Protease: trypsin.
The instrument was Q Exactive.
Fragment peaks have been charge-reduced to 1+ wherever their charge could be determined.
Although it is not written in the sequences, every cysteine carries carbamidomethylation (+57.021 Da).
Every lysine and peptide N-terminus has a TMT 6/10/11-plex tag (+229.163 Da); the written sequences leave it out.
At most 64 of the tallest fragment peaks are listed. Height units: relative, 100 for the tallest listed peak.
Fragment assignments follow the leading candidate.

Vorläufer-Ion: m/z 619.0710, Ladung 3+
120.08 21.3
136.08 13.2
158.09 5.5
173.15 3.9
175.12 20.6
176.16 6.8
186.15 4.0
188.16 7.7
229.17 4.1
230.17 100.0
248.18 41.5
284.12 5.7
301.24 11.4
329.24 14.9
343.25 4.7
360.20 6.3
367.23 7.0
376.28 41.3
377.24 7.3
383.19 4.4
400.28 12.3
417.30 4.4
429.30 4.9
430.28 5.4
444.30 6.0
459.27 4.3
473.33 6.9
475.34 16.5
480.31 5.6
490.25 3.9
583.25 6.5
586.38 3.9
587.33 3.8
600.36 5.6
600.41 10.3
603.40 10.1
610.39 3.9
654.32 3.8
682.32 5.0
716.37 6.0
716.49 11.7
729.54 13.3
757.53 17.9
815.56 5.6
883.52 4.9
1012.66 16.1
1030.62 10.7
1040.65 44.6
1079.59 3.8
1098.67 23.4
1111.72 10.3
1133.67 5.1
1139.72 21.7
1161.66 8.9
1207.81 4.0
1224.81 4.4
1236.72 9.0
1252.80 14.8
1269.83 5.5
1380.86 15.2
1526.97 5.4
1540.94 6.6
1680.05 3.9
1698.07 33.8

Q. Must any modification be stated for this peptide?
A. No.

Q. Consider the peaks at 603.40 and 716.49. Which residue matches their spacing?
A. The residue mass of leucine or isoleucine (L/I) is 113.08, which matches the gap of 113.09.

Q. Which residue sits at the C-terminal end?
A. Lysine (K)

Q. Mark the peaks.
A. 376.28 is y1 +K, 475.34 is y2 +V, 603.40 is y3 +Q, 716.49 is y4 +L, 815.56 is y5 +V, 343.25 is b1 +I, 1040.65 is b6, 1139.72 is b7 +V, 1252.80 is b8 +L, 1380.86 is b9 +Q, 586.38 is y3-NH3, 1012.66 is a6, 1111.72 is a7, 1224.81 is a8, 230.17 is whole tag

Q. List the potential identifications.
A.
1. IAKPGDVLQVK (high)

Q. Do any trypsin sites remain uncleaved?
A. No site was missed.